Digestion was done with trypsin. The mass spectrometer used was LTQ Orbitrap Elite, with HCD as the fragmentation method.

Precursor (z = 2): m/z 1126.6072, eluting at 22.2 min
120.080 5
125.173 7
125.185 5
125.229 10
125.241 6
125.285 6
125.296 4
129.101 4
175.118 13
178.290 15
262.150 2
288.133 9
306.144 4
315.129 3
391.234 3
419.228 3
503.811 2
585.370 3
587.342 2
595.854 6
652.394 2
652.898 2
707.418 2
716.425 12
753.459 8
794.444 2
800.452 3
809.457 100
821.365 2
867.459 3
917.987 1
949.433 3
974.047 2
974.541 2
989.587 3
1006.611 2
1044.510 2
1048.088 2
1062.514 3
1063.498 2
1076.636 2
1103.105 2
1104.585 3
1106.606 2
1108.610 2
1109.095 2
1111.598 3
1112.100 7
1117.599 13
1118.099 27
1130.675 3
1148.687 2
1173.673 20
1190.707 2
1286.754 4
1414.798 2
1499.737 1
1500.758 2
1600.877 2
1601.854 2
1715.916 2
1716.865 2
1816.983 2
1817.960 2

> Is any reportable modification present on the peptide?
Negative.

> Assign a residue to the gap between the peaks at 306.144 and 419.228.
Gap of 113.084 observed, consistent with residue mass 113.084 for leucine or isoleucine (L/I).

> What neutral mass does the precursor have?
The value is 2251.200 Da, the product of (m/z − 1.00728) and 2.

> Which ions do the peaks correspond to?
175.118 y1; 262.150 y2; 585.370 y5; 753.459 y7; 1006.611 y9; 1190.707 y11; 595.854 y11++; 652.394 y12++; 716.425 y13++; 809.457 y15++; 974.047 y18++; 306.144 b3; 419.228 b4; 821.365 b8; 949.433 b9; 1062.514 b10; 1499.737 b14; 989.587 y9-NH3; 1173.673 y11-NH3; 587.342 y11-NH3++; 1286.754 y12-NH3; 1414.798 y13-NH3; 707.418 y13-H2O++; 1600.877 y15-NH3; 800.452 y15-H2O++; 1715.916 y16-NH3; 288.133 b3-H2O; 1044.510 b10-H2O; 391.234 a4; 1117.599 precursor-H2O++; 1118.099 precursor-NH3++; 315.129 int(GEQ); 120.080 imm F; 652.898 y12++ isotope; 974.541 y18++ isotope

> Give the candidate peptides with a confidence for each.
ASFITDGEQLPSPRPAPLLSR (0.99)

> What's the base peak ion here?
That peak, m/z 809.457, is y15++: the last 15 residues (GEQLPSPRPAPLLSR), charge 2+.

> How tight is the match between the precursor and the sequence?
Theoretical m/z = 1126.6053, thus error = +1.7 ppm.

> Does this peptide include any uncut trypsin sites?
None present.

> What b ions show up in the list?
b3, b4, b8, b9, b10 and b14.